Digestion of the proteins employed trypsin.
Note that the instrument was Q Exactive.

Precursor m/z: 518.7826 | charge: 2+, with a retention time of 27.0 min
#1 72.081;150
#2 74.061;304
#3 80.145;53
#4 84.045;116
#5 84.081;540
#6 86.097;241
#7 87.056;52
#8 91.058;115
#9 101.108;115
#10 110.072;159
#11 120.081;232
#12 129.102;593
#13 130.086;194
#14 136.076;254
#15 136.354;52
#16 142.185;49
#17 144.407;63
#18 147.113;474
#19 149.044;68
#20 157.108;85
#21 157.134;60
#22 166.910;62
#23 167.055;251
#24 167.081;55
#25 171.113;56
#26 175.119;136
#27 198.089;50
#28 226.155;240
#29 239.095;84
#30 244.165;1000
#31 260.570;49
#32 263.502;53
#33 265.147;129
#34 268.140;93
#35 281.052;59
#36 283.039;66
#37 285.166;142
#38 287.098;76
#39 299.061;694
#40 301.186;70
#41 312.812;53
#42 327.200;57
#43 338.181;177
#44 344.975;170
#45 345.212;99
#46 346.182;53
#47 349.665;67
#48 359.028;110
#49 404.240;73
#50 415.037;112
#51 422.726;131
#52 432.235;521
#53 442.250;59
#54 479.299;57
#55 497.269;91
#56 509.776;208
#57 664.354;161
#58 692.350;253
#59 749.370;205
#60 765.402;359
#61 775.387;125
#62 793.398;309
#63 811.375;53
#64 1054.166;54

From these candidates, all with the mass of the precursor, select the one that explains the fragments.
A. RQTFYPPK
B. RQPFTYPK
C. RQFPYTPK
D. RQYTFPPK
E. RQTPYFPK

C: RQFPYTPK.

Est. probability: 0.99
Explained peaks:
74.06  imm T
84.05  imm Q-NH3
84.08  imm K-NH3
101.11  imm K
120.08  imm F
129.10  y1-H2O
130.09  y1-NH3
136.08  imm Y
147.11  y1
226.16  y2-H2O
244.17  y2
265.15  b4++
268.14  b2-NH3
285.17  b2
327.20  y3-H2O
345.21  y3
404.24  a3
432.24  b3
509.78  prec-H2O++
664.35  a5
692.35  b5
765.40  a6
775.39  b6-H2O
793.40  b6